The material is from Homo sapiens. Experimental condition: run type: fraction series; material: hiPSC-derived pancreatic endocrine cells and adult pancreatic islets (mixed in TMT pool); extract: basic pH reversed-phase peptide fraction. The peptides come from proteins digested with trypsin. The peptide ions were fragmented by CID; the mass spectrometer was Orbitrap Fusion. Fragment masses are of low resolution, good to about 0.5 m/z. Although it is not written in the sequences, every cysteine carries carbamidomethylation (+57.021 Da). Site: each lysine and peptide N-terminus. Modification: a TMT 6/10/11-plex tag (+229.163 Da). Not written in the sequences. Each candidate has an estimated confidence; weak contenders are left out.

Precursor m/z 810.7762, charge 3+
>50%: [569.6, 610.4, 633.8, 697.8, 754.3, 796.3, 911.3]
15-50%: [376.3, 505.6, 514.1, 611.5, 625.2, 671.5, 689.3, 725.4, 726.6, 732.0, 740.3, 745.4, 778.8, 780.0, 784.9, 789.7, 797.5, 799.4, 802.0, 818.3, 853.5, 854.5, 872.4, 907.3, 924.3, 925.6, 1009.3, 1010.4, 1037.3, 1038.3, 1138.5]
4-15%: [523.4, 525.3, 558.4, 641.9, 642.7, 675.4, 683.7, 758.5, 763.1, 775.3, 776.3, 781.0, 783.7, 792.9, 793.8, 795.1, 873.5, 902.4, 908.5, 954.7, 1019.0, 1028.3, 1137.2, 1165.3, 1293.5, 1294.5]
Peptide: SQLLSNHQQQLQADSFK [0.99]
PTMs: only the fixed ones | Chemical formula: C100[13C]8H174N28[15N]2O33 | Theoretical neutral mass: 2429.3069 Da | Error: -0.0 ppm | Matched intensity: 61% | Bonds covered: 13 of 16 | Organism: Homo sapiens | Precursor neutral mass: 2429.307 Da | Stretches of unproven order: S1-L4
Fragment assignments: y(1) = 376.3, y(2) = 523.4, y(12)+++ or b(3) = 558.4, b(8)++ = 569.6, y(3) = 610.4, y(3) iso1 = 611.5, b(9)++ = 633.8, b(4) = 671.5, b(10)++ = 697.8, y(4) = 725.4, b(5)-H2O = 740.3, b(11)++ = 754.3, b(5) = 758.5, y(5) = 796.3, y(5) iso1 = 797.5, b(12)++ = 818.3, b(13)++ = 853.5, b(6) = 872.4, b(6) iso1 = 873.5, y(6)-NH3 = 907.3, y(6)-NH3 iso1 = 908.5, b(14)++ = 911.3, y(6) = 924.3, b(15)++ = 954.7, b(7) = 1009.3, b(7) iso1 = 1010.4, b(16)-H2O++ = 1019.0, y(7) = 1037.3, y(7) iso1 = 1038.3, y(8) = 1165.3, y(9) = 1293.5, y(9) iso1 = 1294.5